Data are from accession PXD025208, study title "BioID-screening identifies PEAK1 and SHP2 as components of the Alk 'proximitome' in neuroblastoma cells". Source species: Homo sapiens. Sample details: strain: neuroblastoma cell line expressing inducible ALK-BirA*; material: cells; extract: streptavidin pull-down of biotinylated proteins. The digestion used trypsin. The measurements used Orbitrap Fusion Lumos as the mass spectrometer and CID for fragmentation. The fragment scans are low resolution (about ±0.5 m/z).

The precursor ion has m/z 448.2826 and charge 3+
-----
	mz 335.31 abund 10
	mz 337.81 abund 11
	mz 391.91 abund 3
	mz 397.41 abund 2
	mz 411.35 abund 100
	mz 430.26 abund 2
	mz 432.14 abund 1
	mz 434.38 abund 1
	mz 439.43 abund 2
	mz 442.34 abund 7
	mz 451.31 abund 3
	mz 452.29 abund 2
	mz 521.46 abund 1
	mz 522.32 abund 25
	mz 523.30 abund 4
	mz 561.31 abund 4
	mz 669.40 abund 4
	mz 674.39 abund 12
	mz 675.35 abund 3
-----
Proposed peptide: (+304.21)-GAQLFAK(+304.21)
Match confidence: 0.99
Formula: C50[13C]14H105N11[15N]4O15
Precursor error: -0.4 ppm
Explained intensity: 94%
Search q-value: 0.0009
Protein match: Synaptopodin-2 (SYNPO2, Q9UMS6)
Residues: 872-878
Taxon: Homo sapiens
Neutral mass: 1341.826 Da
Explained peaks: 335.31 (y3++); 337.81 (b4++); 391.91 (y4++); 411.35 (b5++); 442.34 (p-H2O+++); 451.31 (y1); 522.32 (y2); 523.30 (y2 iso1); 561.31 (b3); 669.40 (y3); 674.39 (b4); 675.35 (b4 iso1)